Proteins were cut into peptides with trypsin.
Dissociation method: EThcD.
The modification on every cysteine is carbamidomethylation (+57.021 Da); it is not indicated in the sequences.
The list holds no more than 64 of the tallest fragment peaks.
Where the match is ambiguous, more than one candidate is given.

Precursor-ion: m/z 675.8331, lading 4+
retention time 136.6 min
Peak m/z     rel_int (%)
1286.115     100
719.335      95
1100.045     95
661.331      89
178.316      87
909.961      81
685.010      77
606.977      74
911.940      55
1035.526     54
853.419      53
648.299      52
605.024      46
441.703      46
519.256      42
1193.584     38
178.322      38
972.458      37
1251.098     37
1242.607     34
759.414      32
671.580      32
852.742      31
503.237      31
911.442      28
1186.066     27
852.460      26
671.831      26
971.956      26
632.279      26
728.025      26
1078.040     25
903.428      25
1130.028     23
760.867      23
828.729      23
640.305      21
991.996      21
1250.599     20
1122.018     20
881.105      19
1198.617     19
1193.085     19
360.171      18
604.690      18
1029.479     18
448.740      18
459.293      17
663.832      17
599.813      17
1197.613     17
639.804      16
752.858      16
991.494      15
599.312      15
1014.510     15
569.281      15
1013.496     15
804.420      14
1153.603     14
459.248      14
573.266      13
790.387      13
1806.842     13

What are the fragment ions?
519.256 y4 | 648.299 y5 | 719.335 y6 | 360.171 y6^2+ | 441.703 y7^2+ | 639.804 y11^2+ | 760.867 y13^2+ | 911.442 y16^2+ | 1130.028 y19^2+ | 503.237 z4 | 632.279 z5 | 752.858 z13^2+ | 903.428 z16^2+ | 971.956 z17^2+ | 1122.018 z19^2+ | 1186.066 z20^2+ | 1242.607 z21^2+ | 853.419 b15^2+ | 569.281 b15^3+ | 909.961 b16^2+ | 606.977 b16^3+ | 991.494 b17^2+ | 661.331 b17^3+ | 685.010 b18^3+ | 728.025 b19^3+ | 459.293 c4 | 759.414 c6 | 448.740 c7^2+ | 1197.613 c10 | 599.312 c10^2+ | 663.832 c11^2+ | 804.420 c14^2+ | 1035.526 c18^2+ | 1100.045 c19^2+ | 1193.085 c20^2+ | 671.580 parent-NH3^4+ | 599.813 c10^2+ isotope | 640.305 y11^2+ isotope | 671.831 parent-NH3^4+ isotope | 911.940 y16^2+ isotope | 972.458 z17^2+ isotope | 991.996 b17^2+ isotope | 1193.584 c20^2+ isotope | 1198.617 c10 isotope

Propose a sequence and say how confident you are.
EALKWNHGPFEIPADIYAEWDAK
Estimated confidence: almost certain

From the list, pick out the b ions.
b15, b16, b17, b18 and b19.

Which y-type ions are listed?
y4, y5, y6, y7, y11, y13, y16 and y19.

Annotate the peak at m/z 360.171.
The peak at m/z 360.171 is assigned to y6^2+, which represents the last 6 residues (AEWDAK), charge 2+.